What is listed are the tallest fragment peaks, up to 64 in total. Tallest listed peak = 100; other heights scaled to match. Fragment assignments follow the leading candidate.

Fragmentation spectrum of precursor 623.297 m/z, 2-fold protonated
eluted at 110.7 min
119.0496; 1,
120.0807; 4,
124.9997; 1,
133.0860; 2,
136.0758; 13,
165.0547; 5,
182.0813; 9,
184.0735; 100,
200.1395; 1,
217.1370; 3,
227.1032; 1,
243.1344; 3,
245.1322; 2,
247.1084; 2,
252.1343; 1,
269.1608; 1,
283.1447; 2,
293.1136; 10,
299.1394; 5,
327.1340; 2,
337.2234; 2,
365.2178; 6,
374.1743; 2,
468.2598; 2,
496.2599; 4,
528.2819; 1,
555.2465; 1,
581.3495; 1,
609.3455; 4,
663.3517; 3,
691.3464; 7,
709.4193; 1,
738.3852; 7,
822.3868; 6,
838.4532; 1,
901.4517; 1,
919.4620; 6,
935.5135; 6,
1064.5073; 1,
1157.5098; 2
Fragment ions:
| m/z | ion |
|---|---|
| 136.0758 | Y immonium |
| 182.0813 | y1 |
| 252.1343 | internal-PPG |
| 293.1136 | y2-H2O |
| 299.1394 | a2 |
| 327.1340 | b2 |
| 365.2178 | internal-PPGI |
| 374.1743 | internal-MLE |
| 496.2599 | internal-PPGIM |
| 555.2465 | y4 |
| 609.3455 | internal-PPGIML |
| 663.3517 | a6 |
| 691.3464 | b6 |
| 822.3868 | b7 |
| 901.4517 | y8-H2O |
| 919.4620 | y8 |
| 1064.5073 | b9 |
Peptide call: YYPPGIMLEY, probability 90%
Modifications: none
Formula: C61H84N10O16S
Bond coverage: 4 of 9
From protein: Dynein assembly factor with WD repeat domains 1 (DAW1, Q8N136)
Location: 10-19
Protein's organism: Homo sapiens
Precursor neutral mass: 1244.579 Da
Residues the ladder does not order: P3-I6, L8-E9

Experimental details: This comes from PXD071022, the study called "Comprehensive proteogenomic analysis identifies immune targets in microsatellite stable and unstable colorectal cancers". Source organism: Homo sapiens. Experimental condition: material: primary tumor tissue (colon); clinical group: colorectal adenocarcinoma; extract: HLA class I peptides (W6/32 immunoprecipitation). No protease was used to prepare these peptides. Acquired on Orbitrap Ascend.